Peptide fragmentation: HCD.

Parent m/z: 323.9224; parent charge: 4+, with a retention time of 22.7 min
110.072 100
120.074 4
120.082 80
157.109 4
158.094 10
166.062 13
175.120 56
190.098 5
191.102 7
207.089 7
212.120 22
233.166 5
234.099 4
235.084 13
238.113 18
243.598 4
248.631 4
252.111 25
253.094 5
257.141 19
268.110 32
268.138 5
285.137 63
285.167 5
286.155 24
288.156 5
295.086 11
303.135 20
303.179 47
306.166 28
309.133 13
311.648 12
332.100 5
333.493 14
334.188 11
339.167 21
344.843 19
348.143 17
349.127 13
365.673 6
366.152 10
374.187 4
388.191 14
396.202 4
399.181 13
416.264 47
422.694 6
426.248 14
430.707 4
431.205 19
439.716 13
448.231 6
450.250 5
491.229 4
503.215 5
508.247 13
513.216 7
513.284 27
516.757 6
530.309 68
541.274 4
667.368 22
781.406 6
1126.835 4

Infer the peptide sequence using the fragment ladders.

Precursor m/z = 323.9224, charge = 4+, neutral mass = 1291.660 Da.

Series: y; read from: C-terminus; start: water plus a proton (19.018):
y1 175.120: +156.102 = R
y2 303.179: +128.059 = Q
y3 416.264: +113.085 = L/I
y4 530.309: +114.045 = N
y5 667.368: +137.059 = H
y6 781.406: +114.038 = N
Last y ion to whole peptide (MH+): 511.26 = a gap, left open

From these steps alone: [gap 511.26]NHNLQR. Each L may be isoleucine.

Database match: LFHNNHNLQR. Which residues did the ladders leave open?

Gap 511.26 -> LFHN (511.254)
The whole peptide comes to 1291.653 Da, against 1291.660 measured.

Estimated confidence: 0.99
Peaks accounted for: imm(H) at 110.072 | imm(F) at 120.082 | y(1)-H2O+ at 157.109 | y(1)-NH3+ at 158.094 | y(1)+ at 175.120 | a(2)+ at 233.166 | int(HN) at 252.111 | y(4)-NH3++ at 257.141 | int(FH) at 285.137 | y(2)-H2O+ at 285.167 | y(2)-NH3+ at 286.155 | y(2)+ at 303.179 | y(5)++ at 334.188 | y(8)+++ at 344.843 | int(HNN) at 366.152 | int(FHN) at 399.181 | y(3)+ at 416.264 | y(7)-NH3++ at 439.716 | y(7)++ at 448.231 | int(HNNH) at 503.215 | y(8)-NH3++ at 508.247 | y(4)-NH3+ at 513.284 | y(8)++ at 516.757 | y(4)+ at 530.309 | y(5)+ at 667.368 | y(6)+ at 781.406